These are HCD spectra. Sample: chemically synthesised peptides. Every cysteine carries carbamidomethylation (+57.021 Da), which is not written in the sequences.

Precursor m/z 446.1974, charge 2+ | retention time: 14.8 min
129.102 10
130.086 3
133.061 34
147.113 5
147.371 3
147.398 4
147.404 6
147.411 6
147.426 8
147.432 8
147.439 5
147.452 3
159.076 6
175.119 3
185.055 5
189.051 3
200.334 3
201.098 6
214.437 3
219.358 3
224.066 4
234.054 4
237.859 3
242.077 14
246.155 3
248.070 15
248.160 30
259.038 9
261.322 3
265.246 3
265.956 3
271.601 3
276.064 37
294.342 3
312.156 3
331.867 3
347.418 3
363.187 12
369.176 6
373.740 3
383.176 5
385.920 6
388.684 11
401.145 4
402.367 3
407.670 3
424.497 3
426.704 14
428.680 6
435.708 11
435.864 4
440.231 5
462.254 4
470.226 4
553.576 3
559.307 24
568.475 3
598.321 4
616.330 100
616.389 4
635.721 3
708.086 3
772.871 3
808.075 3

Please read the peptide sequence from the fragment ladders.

At charge 2+, a precursor m/z of 446.1974 gives a neutral mass of 890.380 Da.

Start at 19.018 (water plus a proton) and follow the y series from the C-terminus:
y1 147.113: +128.095 = K
y2 248.160: +101.047 = T
y3 363.187: +115.027 = D
y4 462.254: +99.067 = V
y5 559.307: +97.053 = P
y6 616.330: +57.023 = G
End of the y ladder to MH+: 275.06 = a gap that could be C(+57.02) + D

These singly charged ions give only part of the sequence: [275.06 Da]GPVDTK.

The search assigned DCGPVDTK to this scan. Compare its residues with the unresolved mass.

DC[Carbamidomethyl] accounts for the 275.06 gap (calc. 275.058).
Peptide mass: 890.380 Da (calculated).

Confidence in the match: very high, 99%
Peak identities: y1 (147.113); y2 (248.160); y3 (363.187); y4 (462.254); y5 (559.307); y6 (616.330); y7++ (388.684); b2 (276.064); y1-H2O (129.102); y1-NH3 (130.086); y6-H2O (598.321); a2 (248.070); internal-PVD (312.156); internal-GPVD (369.176)